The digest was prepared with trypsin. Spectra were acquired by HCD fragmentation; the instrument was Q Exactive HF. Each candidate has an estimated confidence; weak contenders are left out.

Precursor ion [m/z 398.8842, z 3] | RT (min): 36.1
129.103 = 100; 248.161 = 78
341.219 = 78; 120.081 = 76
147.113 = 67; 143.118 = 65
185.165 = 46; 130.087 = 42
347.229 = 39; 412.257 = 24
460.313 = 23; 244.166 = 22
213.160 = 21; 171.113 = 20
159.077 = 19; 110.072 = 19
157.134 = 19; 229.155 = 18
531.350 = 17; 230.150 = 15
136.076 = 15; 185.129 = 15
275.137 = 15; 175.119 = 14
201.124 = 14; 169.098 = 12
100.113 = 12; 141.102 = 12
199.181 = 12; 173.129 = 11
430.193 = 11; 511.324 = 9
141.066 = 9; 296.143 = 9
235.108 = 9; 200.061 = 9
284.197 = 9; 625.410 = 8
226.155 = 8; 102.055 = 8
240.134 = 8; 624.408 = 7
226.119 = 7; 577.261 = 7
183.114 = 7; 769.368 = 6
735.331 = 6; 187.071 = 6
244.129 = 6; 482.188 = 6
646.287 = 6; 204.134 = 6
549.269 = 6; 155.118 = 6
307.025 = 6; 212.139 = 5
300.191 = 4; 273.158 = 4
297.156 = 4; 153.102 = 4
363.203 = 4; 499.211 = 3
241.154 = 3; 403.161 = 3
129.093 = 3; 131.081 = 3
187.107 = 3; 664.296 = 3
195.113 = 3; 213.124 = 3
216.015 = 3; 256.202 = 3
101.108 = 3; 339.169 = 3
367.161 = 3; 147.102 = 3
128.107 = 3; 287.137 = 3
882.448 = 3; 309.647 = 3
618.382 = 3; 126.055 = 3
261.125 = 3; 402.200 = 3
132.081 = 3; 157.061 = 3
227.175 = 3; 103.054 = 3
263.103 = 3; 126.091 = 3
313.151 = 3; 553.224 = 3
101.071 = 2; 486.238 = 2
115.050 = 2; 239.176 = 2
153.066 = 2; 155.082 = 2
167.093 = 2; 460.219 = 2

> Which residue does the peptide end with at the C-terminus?
The residue is lysine (K).

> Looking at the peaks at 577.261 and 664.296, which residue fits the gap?
For a gap of 87.035, the match is serine (S), with residue mass 87.032.

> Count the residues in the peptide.
A total of 11 residues.

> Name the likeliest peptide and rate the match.
GEKDFSALVTK (0.99)

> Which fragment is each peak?
101.108  imm. K
102.055  imm. E
120.081  imm. F
129.103  y1-H2O
130.087  y1-NH3
147.113  y1
159.077  a2
187.071  b2
230.150  y2-H2O
248.161  y2
284.197  internal ALV
297.156  b3-H2O
347.229  y3
402.200  a4
430.193  b4
460.313  y4
531.350  y5
549.269  a5
577.261  b5
618.382  y6
646.287  b6-H2O
664.296  b6
735.331  b7